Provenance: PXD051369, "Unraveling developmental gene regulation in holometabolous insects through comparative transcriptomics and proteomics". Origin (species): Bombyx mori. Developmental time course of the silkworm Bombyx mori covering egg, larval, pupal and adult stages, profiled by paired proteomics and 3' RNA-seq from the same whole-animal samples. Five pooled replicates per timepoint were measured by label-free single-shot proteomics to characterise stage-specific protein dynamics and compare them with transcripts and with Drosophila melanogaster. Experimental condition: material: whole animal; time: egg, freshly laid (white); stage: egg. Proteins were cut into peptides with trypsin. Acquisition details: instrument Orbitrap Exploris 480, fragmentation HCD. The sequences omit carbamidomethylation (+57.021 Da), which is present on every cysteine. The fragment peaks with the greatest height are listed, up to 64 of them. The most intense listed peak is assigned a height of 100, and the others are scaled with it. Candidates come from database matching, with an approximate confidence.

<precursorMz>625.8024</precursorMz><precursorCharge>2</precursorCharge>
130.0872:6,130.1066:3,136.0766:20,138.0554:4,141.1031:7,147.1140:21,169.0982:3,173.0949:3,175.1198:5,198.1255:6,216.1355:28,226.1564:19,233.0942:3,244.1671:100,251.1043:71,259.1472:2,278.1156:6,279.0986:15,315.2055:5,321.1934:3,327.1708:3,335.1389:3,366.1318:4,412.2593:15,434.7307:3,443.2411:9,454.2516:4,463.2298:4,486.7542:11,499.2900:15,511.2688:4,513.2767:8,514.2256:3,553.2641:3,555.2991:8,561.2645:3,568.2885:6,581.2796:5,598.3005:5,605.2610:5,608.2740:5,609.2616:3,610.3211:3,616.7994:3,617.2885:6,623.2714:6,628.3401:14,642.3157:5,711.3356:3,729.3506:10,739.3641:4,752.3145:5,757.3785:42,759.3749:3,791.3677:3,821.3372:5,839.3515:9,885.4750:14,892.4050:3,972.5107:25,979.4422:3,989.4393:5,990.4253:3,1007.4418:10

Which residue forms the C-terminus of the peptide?
K, lysine.

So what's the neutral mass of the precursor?
Multiplying (m/z − 1.00728) by 2 gives a neutral mass of 1249.590 Da.

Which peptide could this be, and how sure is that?
DYSKEESPAPK (secure)

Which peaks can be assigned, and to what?
- 244.1671: y2
- 251.1043: a2
- 757.3785: y7
- 216.1355: internal-SK
- 972.5107: y9
- 147.1140: y1
- 136.0766: imm Y
- 226.1564: y2-18
- 279.0986: b2
- 412.2593: y4
- 499.2900: y5
- 885.4750: y8
- 628.3401: y6
- 486.7542: y9^2+
- 1007.4418: b9
- 443.2411: y8^2+
- 839.3515: b7
- 141.1031: internal-PA-28
- 623.2714: b5
- 130.0872: y1-17
- 198.1255: internal-SK-18
- 568.2885: y10^2+
- 617.2885: parent-17^2+
- 315.2055: y3
- 605.2610: b5-18
- 821.3372: b7-18
- 989.4393: b9-18
- 752.3145: b6
- 366.1318: b3
- 739.3641: y7-18
- 616.7994: parent-18^2+
- 169.0982: internal-PA
- 979.4422: a9
- 610.3211: y6-18
- 434.7307: y8-17^2+

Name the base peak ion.
At m/z 244.1671 the ion is y2, which denotes the last 2 residues (PK), charge 1+.